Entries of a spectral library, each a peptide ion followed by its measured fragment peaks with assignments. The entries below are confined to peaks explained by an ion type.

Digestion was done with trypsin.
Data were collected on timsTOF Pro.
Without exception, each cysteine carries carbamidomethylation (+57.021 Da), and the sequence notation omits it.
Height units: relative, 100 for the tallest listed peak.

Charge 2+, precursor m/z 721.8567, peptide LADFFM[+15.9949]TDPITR
BEGIN PEAKS
300.1559   36 "b3"
334.1407   13 "int(ADF)"
410.1708   13 "int(DFF)"
419.2277   28 "a4"
447.2215   16 "b4"
486.3037   100 "y4"
489.7397   5 "y8-18^2+"
557.2032   13 "int(DFFM[+15.9949])"
572.2793   18 "y9^2+"
594.2956   23 "b5"
601.3327   42 "y5"
629.7943   10 "y10^2+"
633.3129   4 "y11-64^2+"
656.3152   6 "y11-18^2+"
665.3105   6 "y11^2+"
677.3342   5 "b6-64"
689.8555   7 "precursor-64^2+"
702.3782   71 "y6"
741.3264   12 "b6"
785.4139   22 "y7-64"
824.3611   7 "b7-18"
849.4174   70 "y7"
932.4819   31 "y8-64"
957.4040   7 "b8"
978.4767   8 "y8-18"
996.4862   94 "y8"
1143.5623   15 "y9"
1194.5847   7 "y10-64"
1442.7034   86 "precursor"
END PEAKS
Estimated probability: 0.99

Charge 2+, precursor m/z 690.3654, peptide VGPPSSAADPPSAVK
BEGIN PEAKS
339.1695   2 "int(GPPS)"
351.2018   2 "b4"
404.2552   2 "y4"
452.2518   1 "int(PPSAV)"
501.3021   2 "y5"
525.2682   2 "b6"
529.2274   4 "int(PSSAAD)"
578.2960   1 "b7-18"
580.3463   2 "y6-18"
596.3063   2 "b7"
598.3573   47 "y6"
603.3182   3 "y13-18^2+"
713.3872   3 "y7"
782.3721   6 "b9"
784.4247   5 "y8"
855.4576   4 "y9"
1029.5281   2 "y11"
1030.5250   2 "y11 isotope"
1126.5789   19 "y12"
1223.6321   100 "y13"
1263.6173   1 "y14-17"
1280.6558   19 "y14"
1379.7147   20 "precursor"
END PEAKS
Estimated probability: 0.99

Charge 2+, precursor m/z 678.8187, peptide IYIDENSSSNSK
BEGIN PEAKS
249.1640   37 "a2"
277.1574   42 "b2"
348.1904   5 "y3"
359.1206   5 "int(DEN)"
390.2422   9 "b3"
504.2428   6 "y5-18"
505.2639   5 "b4"
521.2281   4 "int(YIDE)"
522.2539   12 "y5"
609.2861   34 "y6"
622.2844   13 "y11^2+"
669.8143   4 "precursor-18^2+"
706.3063   9 "y7-17"
723.3289   32 "y7"
818.3537   4 "b7-17"
835.3394   4 "y8-17"
852.3739   40 "y8"
949.3935   7 "y9-18"
950.3697   10 "y9-17"
967.4004   100 "y9"
1062.4725   18 "y10-18"
1080.4817   80 "y10"
1243.5437   17 "y11"
END PEAKS
Estimated probability: 0.99